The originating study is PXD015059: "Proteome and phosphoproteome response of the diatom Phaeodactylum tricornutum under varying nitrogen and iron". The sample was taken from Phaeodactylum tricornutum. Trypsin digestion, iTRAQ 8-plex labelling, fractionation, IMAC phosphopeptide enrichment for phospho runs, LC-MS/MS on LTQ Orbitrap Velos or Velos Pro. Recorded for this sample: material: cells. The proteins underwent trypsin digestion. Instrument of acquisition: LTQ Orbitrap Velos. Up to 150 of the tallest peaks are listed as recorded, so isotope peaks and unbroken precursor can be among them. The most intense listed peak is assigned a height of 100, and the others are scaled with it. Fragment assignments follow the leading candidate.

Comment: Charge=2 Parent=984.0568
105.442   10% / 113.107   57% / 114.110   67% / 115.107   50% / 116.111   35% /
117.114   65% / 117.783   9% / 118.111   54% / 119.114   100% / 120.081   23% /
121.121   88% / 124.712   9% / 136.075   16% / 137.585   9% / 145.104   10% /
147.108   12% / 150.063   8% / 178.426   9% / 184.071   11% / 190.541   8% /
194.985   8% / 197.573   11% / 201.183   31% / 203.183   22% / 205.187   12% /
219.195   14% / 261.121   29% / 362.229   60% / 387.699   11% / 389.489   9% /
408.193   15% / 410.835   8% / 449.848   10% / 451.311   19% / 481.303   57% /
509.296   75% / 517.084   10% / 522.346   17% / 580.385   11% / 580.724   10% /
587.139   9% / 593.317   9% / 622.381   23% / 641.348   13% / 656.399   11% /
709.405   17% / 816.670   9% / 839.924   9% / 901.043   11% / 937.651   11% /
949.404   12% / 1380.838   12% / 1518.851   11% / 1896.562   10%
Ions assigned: 451.311 is y1 +K[iTRAQ8plex], 522.346 is y2 +A, 362.229 is b1 +[iTRAQ8plex]-G, 509.296 is b2 +F, 622.381 is b3 +I, 709.405 is b4 +S, 481.303 is a2, 261.121 is int PY, 136.075 is Imm-Y, 113.107 is reporter, 114.110 is reporter, 115.107 is reporter, 116.111 is reporter, 117.114 is reporter, 118.111 is reporter, 119.114 is reporter, 121.121 is reporter
Top hit: [iTRAQ8plex]-GFISPYFITDAK[iTRAQ8plex] (99%)
Theoretical neutral mass: 1966.1025 Da; Observed mass: 1966.099 Da; Order not shown by the fragments: P5-D10